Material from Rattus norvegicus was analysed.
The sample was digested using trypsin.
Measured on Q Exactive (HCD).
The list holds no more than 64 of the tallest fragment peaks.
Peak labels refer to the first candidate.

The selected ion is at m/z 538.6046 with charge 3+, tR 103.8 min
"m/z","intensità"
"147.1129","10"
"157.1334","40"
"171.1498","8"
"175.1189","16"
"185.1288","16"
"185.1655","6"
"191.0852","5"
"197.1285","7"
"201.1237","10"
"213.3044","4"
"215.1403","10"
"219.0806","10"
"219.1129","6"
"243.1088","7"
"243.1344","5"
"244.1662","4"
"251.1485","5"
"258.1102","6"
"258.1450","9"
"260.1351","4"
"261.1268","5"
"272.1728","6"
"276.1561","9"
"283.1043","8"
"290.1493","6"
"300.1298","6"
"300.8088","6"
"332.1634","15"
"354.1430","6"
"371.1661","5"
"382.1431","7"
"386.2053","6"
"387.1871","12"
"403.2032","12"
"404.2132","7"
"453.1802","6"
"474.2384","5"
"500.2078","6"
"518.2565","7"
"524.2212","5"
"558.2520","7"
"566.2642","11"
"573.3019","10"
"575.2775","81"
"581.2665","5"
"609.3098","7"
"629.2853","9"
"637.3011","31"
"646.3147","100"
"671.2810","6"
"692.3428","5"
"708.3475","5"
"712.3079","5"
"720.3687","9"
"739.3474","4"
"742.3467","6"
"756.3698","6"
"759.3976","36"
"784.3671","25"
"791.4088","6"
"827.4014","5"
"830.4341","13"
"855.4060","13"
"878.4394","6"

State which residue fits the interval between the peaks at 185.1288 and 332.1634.
Observed 147.0346, residue mass 147.0354, matched to methionine (M) with oxidation.

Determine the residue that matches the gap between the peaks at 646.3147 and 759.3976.
Spacing 113.0829 -> leucine or isoleucine (L/I), residue mass 113.0841.

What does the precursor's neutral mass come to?
The calculation (m/z − 1.00728) × 3 returns 1612.792 Da.

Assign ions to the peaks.
147.1129  y1 +K
276.1561  y2 +E
404.2132  y3 +Q
518.2565  y4 +N
575.2775  y5 +G
646.3147  y6 +A
759.3976  y7 +L
830.4341  y8 +A
185.1288  b2 +AL
332.1634  b3 +M[+15.9949]
403.2032  b4 +A
566.2642  b5 +Y
637.3011  b6 +A
784.3671  b7 +F
855.4060  b8 +A
258.1450  y2-H2O
386.2053  y3-H2O
387.1871  y3-NH3
558.2520  y5-NH3
629.2853  y6-NH3
573.3019  b6-CH4SO
720.3687  b7-CH4SO
791.4088  b8-CH4SO
157.1334  a2
609.3098  a6
756.3698  a7
191.0852  internal M[+15.9949]A-CO
219.0806  internal M[+15.9949]A
219.1129  internal AF
243.1088  internal NQ
258.1102  internal QE
261.1268  internal LM[+15.9949]
290.1493  internal AFA
300.1298  internal GNQ
371.1661  internal AGNQ
382.1431  internal M[+15.9949]AY
453.1802  internal M[+15.9949]AYA

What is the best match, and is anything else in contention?
- ALM[+15.9949]AYAFALAGNQEK (0.99)